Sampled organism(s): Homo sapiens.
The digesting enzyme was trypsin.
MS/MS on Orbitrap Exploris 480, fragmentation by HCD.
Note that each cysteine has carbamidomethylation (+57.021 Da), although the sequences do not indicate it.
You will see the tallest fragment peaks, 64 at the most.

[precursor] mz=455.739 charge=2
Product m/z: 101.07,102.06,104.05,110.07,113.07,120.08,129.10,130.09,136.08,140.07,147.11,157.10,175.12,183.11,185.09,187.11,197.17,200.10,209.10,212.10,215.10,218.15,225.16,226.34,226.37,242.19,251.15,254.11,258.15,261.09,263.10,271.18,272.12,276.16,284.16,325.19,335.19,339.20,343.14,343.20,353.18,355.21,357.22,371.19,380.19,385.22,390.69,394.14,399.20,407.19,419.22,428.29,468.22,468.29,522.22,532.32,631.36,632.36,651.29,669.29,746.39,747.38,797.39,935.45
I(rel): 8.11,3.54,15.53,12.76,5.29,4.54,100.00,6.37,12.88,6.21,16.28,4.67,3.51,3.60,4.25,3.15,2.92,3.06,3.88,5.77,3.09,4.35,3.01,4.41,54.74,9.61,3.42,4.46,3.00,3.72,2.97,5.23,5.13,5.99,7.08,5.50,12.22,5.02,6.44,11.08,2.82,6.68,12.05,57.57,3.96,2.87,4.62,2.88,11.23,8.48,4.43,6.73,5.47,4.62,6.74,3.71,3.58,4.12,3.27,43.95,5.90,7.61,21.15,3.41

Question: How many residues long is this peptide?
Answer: It has 7 residues.

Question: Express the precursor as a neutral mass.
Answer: Neutral mass = 2 × (m/z − 1.00728) = 909.463 Da.

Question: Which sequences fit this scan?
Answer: IKFDMEK (near certain)

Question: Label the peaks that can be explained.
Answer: 147.11 y1 +K, 276.16 y2 +E, 407.19 y3 +M, 522.22 y4 +D, 669.29 y5 +F, 797.39 y6 +K, 399.20 y6^2, 242.19 b2 +IK, 129.10 y1-18, 130.09 y1-17, 258.15 y2-18, 651.29 y5-18, 390.69 y6-17^2, 225.16 b2-17, 394.14 internal-FDM, 102.06 immonium E, 104.05 immonium M, 120.08 immonium F
Likely interfering peptide: QTAQGMDYLHAK (3+), giving 218.15 y2, 355.21 y3, 468.29 y4, 631.36 y5, 746.39 y6